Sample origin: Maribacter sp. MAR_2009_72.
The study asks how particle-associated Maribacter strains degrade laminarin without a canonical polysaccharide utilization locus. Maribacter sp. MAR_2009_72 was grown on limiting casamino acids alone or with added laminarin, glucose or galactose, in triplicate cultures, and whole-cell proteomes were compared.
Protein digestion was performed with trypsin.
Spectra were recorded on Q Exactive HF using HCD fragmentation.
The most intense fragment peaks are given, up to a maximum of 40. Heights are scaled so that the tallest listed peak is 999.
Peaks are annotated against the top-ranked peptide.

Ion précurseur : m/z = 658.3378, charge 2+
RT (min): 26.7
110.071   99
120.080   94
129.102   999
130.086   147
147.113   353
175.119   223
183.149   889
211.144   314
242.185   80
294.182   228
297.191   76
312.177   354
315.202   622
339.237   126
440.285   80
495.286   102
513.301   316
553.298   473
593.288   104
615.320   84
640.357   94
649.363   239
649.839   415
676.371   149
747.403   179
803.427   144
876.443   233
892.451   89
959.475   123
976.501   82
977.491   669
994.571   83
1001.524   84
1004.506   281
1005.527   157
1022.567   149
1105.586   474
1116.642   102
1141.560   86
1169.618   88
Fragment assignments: 175.119 is y1; 312.177 is y2; 1004.506 is b8; 1141.560 is b9; 495.286 is b4-NH3; 649.839 is precursor-NH3++; 110.071 is immonium H
Candidates, best first:
- RIELAYEEHR (confidence 60%)